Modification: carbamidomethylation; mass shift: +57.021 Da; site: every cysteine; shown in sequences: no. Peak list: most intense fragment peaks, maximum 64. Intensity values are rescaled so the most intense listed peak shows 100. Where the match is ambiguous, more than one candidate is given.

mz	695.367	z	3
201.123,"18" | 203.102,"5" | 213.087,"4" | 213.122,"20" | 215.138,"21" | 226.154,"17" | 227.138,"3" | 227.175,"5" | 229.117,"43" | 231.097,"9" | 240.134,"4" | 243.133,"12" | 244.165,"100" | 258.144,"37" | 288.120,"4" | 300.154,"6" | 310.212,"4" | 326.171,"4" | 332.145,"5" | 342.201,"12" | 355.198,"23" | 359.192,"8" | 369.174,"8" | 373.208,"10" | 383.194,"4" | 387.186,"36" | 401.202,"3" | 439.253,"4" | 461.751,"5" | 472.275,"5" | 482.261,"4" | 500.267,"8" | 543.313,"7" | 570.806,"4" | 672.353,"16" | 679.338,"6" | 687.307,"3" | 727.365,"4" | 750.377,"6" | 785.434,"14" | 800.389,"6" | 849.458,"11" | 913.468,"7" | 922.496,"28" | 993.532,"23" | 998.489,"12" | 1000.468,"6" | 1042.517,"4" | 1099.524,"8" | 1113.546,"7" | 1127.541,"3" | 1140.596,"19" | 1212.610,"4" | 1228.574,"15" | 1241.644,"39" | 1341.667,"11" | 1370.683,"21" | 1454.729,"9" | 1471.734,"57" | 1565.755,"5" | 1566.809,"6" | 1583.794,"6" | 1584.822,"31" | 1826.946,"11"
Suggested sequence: SAVEILTETFAHIEAVEPK [0.99]
Intensity explained: 82%
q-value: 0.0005
Precursor neutral mass: 2083.079 Da
Peak labels:
244.165 → y2
1471.734 → y13
229.117 → int(VE)
1241.644 → y11
258.144 → b3
387.186 → b4
1584.822 → y14
922.496 → y8
993.532 → y9
355.198 → y3-H2O
1370.683 → y12
215.138 → int(LT)
1140.596 → y10
201.123 → int(VE-CO)
226.154 → y2-H2O
672.353 → y6
785.434 → y7
243.133 → int(EI)
342.201 → int(VEI)
1826.946 → y16
849.458 → y15^2+
373.208 → y3
231.097 → int(TE)
369.174 → b4-H2O
359.192 → a4
500.267 → b5
543.313 → y5
300.154 → int(AVE)
1566.809 → y14-H2O
332.145 → int(TET)
472.275 → y4
227.175 → int(IL)
203.102 → int(TE-CO)
461.751 → y8^2+
213.087 → int(TE-H2O)
570.806 → y10^2+
326.171 → int(VEP)
240.134 → b3-H2O
482.261 → b5-H2O
727.365 → y13-H2O^2+
227.138 → y2-NH3

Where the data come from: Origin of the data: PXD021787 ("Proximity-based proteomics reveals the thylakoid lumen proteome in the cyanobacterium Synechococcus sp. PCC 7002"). Organisms in this study: Synechococcus sp. and Picosynechococcus sp. PCC 7002. The sample: strain: PCC 7002; material: cells; medium: A+ medium, 37 °C, continuous light; treatment: biotin-phenol 2.5 mM 30 min then H2O2 10 mM 1 min (APEX2 labelling); extract: streptavidin enrichment of biotinylated proteins, on-bead trypsin digest. Proteins were digested with trypsin. Instrument: Q Exactive HF-X. Fragment m/z values are singly charged equivalents where a charge could be assigned, and as recorded otherwise.